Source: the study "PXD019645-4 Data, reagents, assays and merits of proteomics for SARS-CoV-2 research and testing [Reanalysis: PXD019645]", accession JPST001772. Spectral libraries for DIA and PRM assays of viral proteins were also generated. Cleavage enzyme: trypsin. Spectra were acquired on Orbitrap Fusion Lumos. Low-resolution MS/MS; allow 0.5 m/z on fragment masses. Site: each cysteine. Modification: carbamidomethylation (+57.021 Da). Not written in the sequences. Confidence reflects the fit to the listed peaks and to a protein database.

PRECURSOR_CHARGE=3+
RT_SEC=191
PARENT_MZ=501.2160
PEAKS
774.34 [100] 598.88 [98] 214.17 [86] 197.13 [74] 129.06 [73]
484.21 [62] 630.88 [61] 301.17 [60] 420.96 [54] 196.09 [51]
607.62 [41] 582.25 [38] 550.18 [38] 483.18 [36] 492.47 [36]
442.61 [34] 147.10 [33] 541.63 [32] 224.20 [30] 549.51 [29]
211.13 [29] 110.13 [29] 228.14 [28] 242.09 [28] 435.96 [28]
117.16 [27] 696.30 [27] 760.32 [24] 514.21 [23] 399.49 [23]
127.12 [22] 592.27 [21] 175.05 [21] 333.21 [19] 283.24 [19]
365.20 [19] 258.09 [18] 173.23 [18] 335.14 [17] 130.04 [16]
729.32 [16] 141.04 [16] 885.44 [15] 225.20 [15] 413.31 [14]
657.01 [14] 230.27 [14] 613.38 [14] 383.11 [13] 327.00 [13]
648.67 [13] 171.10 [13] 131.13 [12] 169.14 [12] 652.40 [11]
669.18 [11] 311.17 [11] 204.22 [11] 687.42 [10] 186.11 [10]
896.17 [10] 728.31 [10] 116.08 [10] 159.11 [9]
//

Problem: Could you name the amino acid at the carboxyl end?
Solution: K = lysine.

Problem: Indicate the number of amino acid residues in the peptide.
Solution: The peptide is 13 residues long.

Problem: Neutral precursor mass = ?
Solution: Using (m/z − 1.00728) × 3, the mass is 1500.626 Da.

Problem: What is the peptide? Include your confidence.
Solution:
#1 QLPCNCHGSM(ox)PGK: near certain

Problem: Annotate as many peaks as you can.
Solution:
110.13  immonium H
129.06  y1-H2O
147.10  y1
186.11  y2-H2O
204.22  y2
214.17  a2
224.20  b2-H2O
242.09  b2
283.24  y3-H2O
301.17  y3
311.17  a3
365.20  y7²⁺
420.96  y11³⁺
484.21  b8²⁺
582.25  y10²⁺
592.27  y6
613.38  b5
630.88  y11²⁺
687.42  y12²⁺
729.32  y7

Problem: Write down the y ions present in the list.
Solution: y1, y2, y3, y6, y7, y10, y11 and y12.

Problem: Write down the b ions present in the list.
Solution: b2, b5 and b8.

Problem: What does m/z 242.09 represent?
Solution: The signal at m/z 242.09 is annotated b2: the first 2 residues (QL), charge 1+.